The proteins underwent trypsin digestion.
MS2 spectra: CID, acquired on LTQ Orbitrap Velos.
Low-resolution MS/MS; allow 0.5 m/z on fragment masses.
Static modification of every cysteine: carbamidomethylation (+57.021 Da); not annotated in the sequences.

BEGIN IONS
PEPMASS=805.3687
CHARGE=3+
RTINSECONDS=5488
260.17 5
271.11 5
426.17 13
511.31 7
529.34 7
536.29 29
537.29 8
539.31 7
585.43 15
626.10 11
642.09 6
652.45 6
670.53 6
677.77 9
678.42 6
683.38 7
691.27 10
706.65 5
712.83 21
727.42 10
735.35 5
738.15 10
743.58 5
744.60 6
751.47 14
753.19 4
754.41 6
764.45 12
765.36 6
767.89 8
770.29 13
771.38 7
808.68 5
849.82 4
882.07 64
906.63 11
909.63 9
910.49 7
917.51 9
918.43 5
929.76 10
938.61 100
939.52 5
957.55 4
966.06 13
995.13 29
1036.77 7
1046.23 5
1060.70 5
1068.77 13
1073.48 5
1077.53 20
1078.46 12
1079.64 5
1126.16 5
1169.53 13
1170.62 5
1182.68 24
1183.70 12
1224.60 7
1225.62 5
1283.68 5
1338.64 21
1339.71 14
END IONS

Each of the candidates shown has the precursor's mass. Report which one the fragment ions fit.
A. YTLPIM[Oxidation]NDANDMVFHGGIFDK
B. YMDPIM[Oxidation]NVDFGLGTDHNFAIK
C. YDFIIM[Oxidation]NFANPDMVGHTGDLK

C fits best.

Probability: 90%
Ions assigned: y2+ 260.17; b3+ 426.17; b4+ 539.31; y11++ 585.43; y17+++ 626.10; y6+ 670.53; y13++ 677.77; y19+++ 712.83; y7+ 727.42; y14++ 751.47; y16++ 882.07; y17++ 938.61; y9+ 957.55; y18++ 995.13; y19++ 1068.77; y11+ 1169.53; y11+ iso1 1170.62; y12+ 1283.68